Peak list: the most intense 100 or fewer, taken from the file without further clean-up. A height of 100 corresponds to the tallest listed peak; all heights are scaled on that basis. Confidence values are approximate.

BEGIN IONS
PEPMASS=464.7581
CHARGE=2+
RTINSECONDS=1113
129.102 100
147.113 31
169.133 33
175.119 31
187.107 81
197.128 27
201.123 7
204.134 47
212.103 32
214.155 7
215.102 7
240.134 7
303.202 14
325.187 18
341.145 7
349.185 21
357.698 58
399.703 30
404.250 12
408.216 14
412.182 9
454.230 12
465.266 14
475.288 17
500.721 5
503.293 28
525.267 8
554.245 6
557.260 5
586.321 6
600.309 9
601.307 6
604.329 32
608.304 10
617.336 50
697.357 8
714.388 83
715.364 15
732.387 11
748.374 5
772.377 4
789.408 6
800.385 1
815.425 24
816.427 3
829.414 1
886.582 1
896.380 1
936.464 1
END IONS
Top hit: (+26.02)-LGQEATVGK 85%
Monoisotopic mass: 927.5025 Da
Matched intensity: 51%
Backbone bonds with an ion: 8 of 8
Taxon: Homo sapiens
Stretches of unproven order: none
Matched peaks:
y1-H2O: 129.10
y2-NH3: 187.11
y2: 204.13
a2: 169.13
y6: 604.33
y1: 147.11
b2: 197.13
b3: 325.19
y5: 475.29
y7-NH3: 715.36
y3: 303.20
b4: 454.23
y4: 404.25
y7: 732.39
b6-H2O: 608.30
b5: 525.27
int TV: 201.12
y8: 789.41
y6-H2O: 586.32
y8-NH3: 772.38

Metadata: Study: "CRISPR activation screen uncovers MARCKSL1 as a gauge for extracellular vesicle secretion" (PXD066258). Sample organism: Homo sapiens. Proteolysis: trypsin. Fragmentation was carried out by HCD.